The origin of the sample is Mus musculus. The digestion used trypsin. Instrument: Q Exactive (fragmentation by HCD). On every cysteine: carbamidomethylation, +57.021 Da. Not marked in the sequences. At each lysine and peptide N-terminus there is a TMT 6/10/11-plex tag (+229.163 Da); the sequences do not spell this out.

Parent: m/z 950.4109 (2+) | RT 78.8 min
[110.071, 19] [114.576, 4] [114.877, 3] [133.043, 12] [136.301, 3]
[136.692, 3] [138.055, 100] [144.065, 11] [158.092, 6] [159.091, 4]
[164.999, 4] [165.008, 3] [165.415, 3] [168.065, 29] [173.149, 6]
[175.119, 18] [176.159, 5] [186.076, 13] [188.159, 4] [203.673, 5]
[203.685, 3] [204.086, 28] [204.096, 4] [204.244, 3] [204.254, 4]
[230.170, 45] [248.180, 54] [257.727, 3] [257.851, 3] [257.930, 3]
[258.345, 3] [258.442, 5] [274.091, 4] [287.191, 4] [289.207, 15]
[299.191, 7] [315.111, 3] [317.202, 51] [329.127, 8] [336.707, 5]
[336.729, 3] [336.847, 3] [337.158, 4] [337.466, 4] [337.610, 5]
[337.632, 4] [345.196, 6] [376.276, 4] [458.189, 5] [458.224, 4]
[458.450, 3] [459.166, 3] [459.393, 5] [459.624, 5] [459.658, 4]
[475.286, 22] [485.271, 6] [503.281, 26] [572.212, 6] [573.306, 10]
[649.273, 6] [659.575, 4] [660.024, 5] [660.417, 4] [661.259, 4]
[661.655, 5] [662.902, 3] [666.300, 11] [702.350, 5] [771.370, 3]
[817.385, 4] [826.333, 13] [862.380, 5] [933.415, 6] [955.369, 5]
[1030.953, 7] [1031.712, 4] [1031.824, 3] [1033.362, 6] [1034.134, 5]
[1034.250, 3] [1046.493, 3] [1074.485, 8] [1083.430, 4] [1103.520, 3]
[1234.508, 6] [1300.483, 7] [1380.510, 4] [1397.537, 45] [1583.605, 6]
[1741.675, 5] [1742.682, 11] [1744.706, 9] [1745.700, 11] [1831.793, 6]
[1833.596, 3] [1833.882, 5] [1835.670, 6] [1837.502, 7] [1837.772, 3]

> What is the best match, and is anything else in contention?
{"SWPGCQECPACYR": "99%"}

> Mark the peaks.
175.12 y(1), 666.30 y(5), 826.33 y(6), 955.37 y(7), 1083.43 y(8), 1300.48 y(10), 1397.54 y(11), 1583.61 y(12), 317.20 b(1), 503.28 b(2), 817.39 b(5), 1074.49 b(7), 1234.51 b(8), 158.09 y(1)-NH3, 649.27 y(5)-NH3, 1380.51 y(11)-NH3, 485.27 b(2)-H2O, 289.21 a(1), 475.29 a(2), 1046.49 a(7), 315.11 int. PGC, 329.13 int. CPA, 572.21 int. PGCQE, 133.04 immonium C(cam), 159.09 immonium W, 230.17 whole tag

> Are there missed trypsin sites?
No, none.

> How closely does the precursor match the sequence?
Compared with the calculated m/z (950.4105), the error amounts to +0.4 ppm.

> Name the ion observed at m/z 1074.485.
Ion: b(7). m/z: 1074.485. Corresponds to the first 7 residues (SWPGCQE), charge 1+.

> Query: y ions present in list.
y1, y5, y6, y7, y8, y10, y11 and y12.